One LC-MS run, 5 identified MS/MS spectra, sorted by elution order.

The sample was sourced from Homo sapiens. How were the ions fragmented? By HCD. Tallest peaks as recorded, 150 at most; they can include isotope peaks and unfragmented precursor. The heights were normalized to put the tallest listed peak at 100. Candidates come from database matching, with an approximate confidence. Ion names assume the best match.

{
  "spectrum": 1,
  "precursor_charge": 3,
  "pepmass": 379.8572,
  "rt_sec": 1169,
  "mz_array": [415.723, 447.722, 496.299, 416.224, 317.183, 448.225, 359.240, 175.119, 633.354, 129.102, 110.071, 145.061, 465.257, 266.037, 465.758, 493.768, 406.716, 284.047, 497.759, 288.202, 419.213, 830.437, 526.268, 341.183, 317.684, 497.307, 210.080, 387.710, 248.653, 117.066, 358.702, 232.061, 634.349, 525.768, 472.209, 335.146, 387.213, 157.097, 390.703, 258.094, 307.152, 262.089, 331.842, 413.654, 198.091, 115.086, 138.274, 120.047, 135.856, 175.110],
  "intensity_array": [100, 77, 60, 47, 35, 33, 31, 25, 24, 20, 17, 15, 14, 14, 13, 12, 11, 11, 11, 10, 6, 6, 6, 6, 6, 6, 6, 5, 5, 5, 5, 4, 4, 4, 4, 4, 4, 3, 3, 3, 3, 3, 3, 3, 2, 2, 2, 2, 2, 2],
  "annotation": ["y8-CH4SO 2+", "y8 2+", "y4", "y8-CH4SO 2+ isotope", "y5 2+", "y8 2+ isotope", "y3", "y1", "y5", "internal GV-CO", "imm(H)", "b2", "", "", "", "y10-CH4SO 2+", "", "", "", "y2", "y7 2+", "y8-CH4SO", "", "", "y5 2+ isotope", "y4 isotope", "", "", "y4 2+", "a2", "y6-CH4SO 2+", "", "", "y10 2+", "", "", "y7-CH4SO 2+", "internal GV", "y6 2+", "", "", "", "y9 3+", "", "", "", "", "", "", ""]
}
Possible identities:
  SGVGGM(ox)HHALR (firm, 99%)
Bonds covered: 10 of 10
Protein match: tRNA (cytosine(38)-C(5))-methyltransferase (TRDMT1, O14717)
Protein positions: 11-21

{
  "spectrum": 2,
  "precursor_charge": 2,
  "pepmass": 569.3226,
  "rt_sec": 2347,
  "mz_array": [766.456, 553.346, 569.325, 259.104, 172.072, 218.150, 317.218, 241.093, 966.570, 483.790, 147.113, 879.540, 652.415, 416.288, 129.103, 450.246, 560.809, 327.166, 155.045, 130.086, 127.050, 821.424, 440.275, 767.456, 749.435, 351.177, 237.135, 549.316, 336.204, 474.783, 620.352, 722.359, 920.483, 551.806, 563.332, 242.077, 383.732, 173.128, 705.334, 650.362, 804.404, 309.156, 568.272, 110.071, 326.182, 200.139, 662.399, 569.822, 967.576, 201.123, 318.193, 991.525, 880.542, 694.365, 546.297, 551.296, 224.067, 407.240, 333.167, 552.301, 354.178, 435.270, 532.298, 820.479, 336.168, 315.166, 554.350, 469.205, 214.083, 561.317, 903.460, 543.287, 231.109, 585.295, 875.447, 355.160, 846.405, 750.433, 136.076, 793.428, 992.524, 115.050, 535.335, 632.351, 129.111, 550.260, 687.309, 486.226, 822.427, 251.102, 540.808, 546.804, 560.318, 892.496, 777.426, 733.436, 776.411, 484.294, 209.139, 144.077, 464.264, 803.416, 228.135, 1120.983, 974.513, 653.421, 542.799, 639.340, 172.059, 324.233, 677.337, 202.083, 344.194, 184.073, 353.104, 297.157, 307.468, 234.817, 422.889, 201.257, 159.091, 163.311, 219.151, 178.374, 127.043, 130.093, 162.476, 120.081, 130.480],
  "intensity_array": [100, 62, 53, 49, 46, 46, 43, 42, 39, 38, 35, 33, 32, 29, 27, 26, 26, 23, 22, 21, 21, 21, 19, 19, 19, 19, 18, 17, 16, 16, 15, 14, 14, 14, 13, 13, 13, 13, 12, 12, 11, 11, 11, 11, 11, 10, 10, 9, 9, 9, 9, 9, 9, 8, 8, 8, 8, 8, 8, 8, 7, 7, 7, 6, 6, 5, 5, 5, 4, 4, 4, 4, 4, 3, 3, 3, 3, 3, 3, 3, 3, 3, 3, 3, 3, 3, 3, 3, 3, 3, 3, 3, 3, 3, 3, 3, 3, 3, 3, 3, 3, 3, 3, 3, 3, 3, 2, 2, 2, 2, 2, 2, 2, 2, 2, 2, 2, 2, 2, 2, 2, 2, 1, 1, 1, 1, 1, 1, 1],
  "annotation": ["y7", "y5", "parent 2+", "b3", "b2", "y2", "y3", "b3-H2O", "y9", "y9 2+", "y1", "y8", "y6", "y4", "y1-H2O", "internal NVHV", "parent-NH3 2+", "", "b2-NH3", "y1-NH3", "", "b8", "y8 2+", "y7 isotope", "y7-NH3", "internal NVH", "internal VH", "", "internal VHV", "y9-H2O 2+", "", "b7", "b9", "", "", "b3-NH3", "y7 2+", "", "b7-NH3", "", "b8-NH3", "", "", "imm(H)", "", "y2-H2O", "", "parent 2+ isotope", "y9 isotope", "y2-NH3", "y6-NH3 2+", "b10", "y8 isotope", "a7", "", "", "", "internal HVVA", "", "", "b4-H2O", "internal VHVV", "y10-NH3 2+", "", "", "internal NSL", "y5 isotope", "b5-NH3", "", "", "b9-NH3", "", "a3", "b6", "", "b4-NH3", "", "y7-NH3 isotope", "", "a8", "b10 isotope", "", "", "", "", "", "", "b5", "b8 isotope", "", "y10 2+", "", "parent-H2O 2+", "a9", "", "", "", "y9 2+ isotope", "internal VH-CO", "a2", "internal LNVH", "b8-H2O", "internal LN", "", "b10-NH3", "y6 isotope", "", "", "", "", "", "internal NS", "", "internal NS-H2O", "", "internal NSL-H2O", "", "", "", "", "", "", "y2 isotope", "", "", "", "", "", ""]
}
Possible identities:
  GNSLNVHVVAK (firm, 99%)
Bonds covered: 10 of 10
Protein match: tRNA (cytosine(38)-C(5))-methyltransferase (TRDMT1, O14717)
Protein positions: 374-384

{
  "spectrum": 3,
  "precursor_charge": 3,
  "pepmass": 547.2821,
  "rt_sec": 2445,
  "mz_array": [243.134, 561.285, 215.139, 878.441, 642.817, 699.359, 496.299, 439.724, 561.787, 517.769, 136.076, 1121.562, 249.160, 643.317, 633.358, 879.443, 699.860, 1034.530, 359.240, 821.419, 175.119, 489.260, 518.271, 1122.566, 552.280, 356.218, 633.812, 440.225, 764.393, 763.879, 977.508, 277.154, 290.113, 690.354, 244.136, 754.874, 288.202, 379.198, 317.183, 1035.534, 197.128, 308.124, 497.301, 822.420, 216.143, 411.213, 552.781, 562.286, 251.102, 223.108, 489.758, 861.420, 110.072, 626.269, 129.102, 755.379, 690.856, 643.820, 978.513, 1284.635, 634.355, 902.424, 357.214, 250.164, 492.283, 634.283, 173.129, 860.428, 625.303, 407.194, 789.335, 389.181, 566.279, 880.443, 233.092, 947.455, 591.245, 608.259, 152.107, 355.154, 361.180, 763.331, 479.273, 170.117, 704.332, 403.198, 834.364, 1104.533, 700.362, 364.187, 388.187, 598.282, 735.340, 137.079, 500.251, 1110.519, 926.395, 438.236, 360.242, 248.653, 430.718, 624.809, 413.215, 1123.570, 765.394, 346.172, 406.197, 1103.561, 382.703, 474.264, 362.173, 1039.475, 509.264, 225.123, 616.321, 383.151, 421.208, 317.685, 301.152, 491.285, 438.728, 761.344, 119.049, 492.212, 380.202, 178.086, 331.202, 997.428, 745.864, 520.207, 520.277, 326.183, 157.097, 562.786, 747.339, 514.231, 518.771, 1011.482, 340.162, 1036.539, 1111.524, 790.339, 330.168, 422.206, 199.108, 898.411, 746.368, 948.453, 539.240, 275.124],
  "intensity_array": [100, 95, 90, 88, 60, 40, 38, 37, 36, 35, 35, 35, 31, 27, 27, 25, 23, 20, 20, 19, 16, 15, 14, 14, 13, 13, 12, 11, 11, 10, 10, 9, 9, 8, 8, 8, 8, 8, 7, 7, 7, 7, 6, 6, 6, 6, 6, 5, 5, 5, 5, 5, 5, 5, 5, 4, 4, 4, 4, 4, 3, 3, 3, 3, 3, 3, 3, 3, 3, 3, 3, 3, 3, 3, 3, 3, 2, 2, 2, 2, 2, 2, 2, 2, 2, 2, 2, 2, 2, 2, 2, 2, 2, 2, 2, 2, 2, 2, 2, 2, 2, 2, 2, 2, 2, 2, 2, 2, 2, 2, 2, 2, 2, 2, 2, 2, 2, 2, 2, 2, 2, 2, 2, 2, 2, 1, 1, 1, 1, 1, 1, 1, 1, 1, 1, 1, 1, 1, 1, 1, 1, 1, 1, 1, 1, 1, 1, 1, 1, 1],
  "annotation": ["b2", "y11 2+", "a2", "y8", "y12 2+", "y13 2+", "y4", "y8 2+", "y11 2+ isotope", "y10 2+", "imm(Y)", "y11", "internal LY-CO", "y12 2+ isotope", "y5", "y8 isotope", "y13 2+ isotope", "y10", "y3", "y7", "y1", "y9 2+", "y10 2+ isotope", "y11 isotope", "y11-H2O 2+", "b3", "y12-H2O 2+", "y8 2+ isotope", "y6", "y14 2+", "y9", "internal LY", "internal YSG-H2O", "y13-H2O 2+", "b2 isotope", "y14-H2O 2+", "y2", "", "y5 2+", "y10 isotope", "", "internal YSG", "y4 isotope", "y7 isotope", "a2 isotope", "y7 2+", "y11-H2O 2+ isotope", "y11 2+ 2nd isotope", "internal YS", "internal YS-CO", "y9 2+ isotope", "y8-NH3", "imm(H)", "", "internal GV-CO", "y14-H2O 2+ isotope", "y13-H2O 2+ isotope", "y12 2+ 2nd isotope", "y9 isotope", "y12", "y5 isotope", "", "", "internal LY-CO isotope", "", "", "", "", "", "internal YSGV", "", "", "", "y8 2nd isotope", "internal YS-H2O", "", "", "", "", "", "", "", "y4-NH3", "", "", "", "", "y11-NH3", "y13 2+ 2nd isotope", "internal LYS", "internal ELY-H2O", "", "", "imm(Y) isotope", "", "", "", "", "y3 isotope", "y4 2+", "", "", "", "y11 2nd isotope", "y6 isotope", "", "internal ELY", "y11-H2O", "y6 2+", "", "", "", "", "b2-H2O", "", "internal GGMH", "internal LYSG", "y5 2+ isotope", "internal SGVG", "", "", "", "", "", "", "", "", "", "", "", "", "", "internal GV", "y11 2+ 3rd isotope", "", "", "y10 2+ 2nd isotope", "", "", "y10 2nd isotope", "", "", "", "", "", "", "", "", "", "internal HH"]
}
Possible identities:
  LELYSGVGGMHHALR (firm, 99%)
Bonds covered: 14 of 14
Protein match: tRNA (cytosine(38)-C(5))-methyltransferase (TRDMT1, O14717)
Protein positions: 7-21

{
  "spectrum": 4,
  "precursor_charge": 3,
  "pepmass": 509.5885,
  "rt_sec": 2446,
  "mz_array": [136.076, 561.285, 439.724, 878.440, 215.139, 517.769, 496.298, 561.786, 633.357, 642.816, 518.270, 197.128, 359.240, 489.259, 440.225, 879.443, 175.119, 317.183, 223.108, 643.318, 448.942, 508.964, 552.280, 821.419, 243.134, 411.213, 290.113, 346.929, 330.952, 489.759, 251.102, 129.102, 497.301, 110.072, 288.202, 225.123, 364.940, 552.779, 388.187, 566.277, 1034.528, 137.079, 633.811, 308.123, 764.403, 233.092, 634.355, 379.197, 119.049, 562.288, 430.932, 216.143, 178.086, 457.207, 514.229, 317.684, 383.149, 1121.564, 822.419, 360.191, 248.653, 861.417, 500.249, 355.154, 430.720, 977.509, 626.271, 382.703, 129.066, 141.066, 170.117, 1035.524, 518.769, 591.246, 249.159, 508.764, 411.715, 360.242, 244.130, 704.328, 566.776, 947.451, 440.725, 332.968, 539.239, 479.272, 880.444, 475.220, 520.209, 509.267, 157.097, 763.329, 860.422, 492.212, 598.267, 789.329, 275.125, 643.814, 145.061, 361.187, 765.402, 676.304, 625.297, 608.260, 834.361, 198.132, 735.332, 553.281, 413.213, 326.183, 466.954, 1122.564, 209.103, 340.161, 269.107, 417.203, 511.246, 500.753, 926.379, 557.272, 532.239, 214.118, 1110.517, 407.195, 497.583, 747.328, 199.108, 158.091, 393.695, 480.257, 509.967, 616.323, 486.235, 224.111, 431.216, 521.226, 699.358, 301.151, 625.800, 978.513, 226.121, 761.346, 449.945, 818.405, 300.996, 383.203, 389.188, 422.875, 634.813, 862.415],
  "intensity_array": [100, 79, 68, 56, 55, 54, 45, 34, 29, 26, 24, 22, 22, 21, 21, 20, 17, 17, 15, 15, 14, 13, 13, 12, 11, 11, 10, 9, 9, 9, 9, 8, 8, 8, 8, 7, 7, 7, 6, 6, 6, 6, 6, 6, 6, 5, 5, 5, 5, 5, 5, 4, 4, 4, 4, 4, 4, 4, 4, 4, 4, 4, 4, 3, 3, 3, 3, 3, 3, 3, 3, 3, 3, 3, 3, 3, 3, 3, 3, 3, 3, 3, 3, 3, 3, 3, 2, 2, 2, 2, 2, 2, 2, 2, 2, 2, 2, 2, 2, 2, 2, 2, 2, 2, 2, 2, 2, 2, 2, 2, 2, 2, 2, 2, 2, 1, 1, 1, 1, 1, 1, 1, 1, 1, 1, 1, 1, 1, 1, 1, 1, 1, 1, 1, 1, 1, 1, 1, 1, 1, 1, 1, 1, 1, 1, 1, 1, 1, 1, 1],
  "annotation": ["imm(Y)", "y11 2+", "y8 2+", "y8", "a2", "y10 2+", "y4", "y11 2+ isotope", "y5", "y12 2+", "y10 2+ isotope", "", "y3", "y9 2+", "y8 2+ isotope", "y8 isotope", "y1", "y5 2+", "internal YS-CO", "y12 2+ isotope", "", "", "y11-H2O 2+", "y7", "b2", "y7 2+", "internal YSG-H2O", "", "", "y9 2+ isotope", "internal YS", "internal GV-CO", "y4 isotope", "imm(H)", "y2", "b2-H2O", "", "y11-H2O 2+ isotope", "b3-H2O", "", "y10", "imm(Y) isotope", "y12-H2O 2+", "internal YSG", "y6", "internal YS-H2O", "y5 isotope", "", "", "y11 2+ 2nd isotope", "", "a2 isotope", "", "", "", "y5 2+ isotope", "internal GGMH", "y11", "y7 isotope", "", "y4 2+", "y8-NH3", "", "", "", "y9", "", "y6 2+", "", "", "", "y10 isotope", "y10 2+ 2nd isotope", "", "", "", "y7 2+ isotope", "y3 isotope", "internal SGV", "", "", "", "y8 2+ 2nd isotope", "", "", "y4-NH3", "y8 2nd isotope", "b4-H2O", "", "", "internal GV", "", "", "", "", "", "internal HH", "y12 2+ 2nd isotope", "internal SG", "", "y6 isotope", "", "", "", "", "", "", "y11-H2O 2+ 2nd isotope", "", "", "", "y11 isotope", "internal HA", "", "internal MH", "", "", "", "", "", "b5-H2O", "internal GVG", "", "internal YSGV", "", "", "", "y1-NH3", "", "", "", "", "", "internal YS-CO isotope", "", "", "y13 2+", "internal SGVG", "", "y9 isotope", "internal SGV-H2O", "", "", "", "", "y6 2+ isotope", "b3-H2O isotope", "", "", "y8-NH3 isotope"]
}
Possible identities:
  ELYSGVGGMHHALR (firm, 99%)
Bonds covered: 13 of 13
Protein match: tRNA (cytosine(38)-C(5))-methyltransferase (TRDMT1, O14717)
Protein positions: 8-21

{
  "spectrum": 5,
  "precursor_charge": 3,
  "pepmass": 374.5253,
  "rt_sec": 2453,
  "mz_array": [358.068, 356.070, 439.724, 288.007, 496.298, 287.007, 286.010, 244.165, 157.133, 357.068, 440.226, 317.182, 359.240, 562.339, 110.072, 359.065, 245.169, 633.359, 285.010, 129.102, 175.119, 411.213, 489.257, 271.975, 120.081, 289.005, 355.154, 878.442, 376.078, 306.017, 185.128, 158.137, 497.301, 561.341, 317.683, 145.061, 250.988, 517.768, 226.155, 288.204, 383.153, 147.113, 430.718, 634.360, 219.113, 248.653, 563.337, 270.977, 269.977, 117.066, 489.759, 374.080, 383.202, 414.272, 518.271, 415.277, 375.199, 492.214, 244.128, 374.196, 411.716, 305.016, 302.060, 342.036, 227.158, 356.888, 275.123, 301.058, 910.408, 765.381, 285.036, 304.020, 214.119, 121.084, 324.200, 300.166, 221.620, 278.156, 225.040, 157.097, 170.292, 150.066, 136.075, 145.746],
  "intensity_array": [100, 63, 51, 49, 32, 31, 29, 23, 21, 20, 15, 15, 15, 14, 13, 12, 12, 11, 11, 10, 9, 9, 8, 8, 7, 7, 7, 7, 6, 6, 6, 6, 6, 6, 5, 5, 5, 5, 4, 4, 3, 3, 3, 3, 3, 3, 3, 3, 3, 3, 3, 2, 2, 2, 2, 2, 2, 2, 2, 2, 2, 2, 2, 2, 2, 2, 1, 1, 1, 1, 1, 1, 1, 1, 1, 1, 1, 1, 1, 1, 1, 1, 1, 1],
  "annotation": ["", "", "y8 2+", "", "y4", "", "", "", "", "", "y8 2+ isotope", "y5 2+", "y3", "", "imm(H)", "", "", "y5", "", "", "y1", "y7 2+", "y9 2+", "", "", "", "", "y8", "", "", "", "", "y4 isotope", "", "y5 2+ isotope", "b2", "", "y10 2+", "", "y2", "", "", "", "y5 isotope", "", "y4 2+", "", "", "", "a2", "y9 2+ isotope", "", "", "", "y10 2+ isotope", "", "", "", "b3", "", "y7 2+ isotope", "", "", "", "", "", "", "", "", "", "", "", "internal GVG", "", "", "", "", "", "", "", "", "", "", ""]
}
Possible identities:
  SGVGGMHHALR (firm, 99%)
Bonds covered: 9 of 10
Protein match: tRNA (cytosine(38)-C(5))-methyltransferase (TRDMT1, O14717)
Protein positions: 11-21